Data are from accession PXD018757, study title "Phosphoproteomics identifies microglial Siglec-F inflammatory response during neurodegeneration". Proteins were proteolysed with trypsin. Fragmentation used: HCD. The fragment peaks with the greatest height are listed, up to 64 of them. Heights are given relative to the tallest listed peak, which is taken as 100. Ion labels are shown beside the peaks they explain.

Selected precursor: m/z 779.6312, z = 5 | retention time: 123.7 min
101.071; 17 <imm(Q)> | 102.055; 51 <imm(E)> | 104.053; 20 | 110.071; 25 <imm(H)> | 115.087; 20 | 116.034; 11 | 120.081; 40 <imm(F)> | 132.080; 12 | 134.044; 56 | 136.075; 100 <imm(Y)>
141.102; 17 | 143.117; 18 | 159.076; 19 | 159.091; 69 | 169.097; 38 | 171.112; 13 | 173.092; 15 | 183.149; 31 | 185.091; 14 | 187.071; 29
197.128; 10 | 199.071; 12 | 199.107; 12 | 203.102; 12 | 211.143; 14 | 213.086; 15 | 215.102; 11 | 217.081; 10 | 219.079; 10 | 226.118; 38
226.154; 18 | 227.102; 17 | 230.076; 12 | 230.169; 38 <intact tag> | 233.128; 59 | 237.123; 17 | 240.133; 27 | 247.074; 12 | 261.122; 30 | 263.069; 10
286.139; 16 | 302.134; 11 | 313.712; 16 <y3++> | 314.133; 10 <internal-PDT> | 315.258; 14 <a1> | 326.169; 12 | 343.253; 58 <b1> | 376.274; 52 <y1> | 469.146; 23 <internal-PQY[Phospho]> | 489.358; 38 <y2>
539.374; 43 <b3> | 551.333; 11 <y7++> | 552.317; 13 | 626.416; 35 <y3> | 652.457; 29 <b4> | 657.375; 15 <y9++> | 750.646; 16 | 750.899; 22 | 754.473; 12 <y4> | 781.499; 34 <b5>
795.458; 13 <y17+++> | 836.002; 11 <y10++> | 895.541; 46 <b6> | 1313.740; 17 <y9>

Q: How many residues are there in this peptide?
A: 27 residues long.

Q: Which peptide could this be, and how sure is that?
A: {"[TMT6plex]-IPVIENPQY[Phospho]FGITNSQLK[TMT6plex]PDTFVQHIK[TMT6plex]": 0.85, "[TMT6plex]-IPVIENPQYFGITNS[Phospho]QLK[TMT6plex]PDTFVQHIK[TMT6plex]": 0.05, "[TMT6plex]-IPVIENPQYFGIT[Phospho]NSQLK[TMT6plex]PDTFVQHIK[TMT6plex]": 0.05}
Localization is not certain.

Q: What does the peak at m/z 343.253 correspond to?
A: m/z 343.253, ion b1, the first residue (I), charge 1+.

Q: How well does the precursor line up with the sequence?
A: The m/z should be 779.6293 in theory, so the error is +2.4 ppm.